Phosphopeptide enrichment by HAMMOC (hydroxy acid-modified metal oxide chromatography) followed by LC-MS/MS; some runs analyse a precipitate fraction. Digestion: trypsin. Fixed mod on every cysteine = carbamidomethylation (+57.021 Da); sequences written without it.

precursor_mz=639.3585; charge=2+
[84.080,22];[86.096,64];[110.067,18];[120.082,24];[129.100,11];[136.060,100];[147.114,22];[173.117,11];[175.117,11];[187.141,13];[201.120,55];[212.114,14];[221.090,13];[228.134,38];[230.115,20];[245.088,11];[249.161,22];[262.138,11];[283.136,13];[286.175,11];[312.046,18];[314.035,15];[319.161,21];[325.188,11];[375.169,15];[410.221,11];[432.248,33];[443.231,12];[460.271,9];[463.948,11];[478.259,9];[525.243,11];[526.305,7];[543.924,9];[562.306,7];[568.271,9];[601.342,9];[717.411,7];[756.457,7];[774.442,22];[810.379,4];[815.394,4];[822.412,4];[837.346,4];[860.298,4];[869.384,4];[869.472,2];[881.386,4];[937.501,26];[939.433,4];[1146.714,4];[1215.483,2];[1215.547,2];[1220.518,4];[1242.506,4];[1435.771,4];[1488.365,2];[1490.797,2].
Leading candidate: GGILYGATILGDK
Estimated confidence: 99%
Next best: n/a
Modifications: none
Matched intensity: 36%
Observed mass: 1276.702 Da
Order not fixed by the main ion series: G1-I3, A7-I9
Assignments: {"86.096": "immonium L/I", "228.134": "b3", "432.248": "y4", "937.501": "y9", "774.442": "y8", "147.114": "y1", "84.080": "immonium K-NH3", "319.161": "y3", "230.115": "internal-GAT", "129.100": "y1-H2O", "262.138": "y2", "286.175": "internal-ATI", "717.411": "y7"}